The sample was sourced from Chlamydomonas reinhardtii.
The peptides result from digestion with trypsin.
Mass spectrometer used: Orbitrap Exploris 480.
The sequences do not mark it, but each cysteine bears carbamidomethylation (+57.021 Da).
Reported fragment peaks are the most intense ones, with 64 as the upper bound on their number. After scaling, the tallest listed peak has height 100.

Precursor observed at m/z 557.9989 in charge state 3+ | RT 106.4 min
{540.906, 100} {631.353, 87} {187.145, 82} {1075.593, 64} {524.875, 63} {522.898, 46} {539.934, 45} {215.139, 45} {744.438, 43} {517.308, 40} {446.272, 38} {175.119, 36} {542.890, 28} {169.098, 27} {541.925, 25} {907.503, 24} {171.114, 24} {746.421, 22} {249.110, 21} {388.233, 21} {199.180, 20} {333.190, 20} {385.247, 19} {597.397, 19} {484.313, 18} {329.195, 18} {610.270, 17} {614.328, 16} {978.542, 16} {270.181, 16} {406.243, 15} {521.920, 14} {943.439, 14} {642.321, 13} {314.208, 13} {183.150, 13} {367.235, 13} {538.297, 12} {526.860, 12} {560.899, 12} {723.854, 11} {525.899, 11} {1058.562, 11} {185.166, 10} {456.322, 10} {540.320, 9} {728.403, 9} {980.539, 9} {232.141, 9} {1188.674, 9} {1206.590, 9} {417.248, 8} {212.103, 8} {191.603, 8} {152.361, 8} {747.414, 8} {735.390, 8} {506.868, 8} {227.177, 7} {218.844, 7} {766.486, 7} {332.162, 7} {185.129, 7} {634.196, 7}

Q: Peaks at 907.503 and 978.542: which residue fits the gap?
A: The peaks are 71.039 apart, matching alanine (A) with residue mass 71.037.

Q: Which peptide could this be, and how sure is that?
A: TLVAVLPAYLNALTGR
Confidence: 0.99
Other possibilities: none

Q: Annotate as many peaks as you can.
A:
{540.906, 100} [n/a] {631.353, 87} [y6+] {187.145, 82} [a2+] {1075.593, 64} [y10+] {524.875, 63} [n/a] {522.898, 46} [n/a] {539.934, 45} [n/a] {215.139, 45} [b2+] {744.438, 43} [y7+] {517.308, 40} [y5+] {446.272, 38} [y4+] {175.119, 36} [y1+] {542.890, 28} [n/a] {169.098, 27} [internal PA] {541.925, 25} [n/a] {907.503, 24} [y8+] {171.114, 24} [internal VA] {746.421, 22} [n/a] {249.110, 21} [n/a] {388.233, 21} [n/a] {199.180, 20} [n/a] {333.190, 20} [y3+] {385.247, 19} [b4+] {597.397, 19} [b6+] {484.313, 18} [b5+] {329.195, 18} [n/a] {610.270, 17} [n/a] {614.328, 16} [y6-NH3+] {978.542, 16} [y9+] {270.181, 16} [internal VAV] {406.243, 15} [n/a] {521.920, 14} [n/a] {943.439, 14} [n/a] {642.321, 13} [n/a] {314.208, 13} [b3+] {183.150, 13} [n/a] {367.235, 13} [b4-H2O+] {538.297, 12} [y10++] {526.860, 12} [n/a] {560.899, 12} [n/a] {723.854, 11} [n/a] {525.899, 11} [n/a] {1058.562, 11} [y10-NH3+] {185.166, 10} [n/a] {456.322, 10} [a5+] {540.320, 9} [n/a] {728.403, 9} [n/a] {980.539, 9} [n/a] {232.141, 9} [y2+] {1188.674, 9} [y11+] {1206.590, 9} [n/a] {417.248, 8} [n/a] {212.103, 8} [n/a] {191.603, 8} [n/a] {152.361, 8} [n/a] {747.414, 8} [n/a] {735.390, 8} [n/a] {506.868, 8} [n/a] {227.177, 7} [n/a] {218.844, 7} [n/a] {766.486, 7} [n/a] {332.162, 7} [internal PAY] {185.129, 7} [internal AL] {634.196, 7} [n/a]

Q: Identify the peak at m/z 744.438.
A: Assignment for m/z 744.438: y7+, i.e. the last 7 residues (LNALTGR), charge 1+.

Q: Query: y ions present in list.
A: y1, y2, y3, y4, y5, y6, y7, y8, y9, y10 and y11.

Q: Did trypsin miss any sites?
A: None present.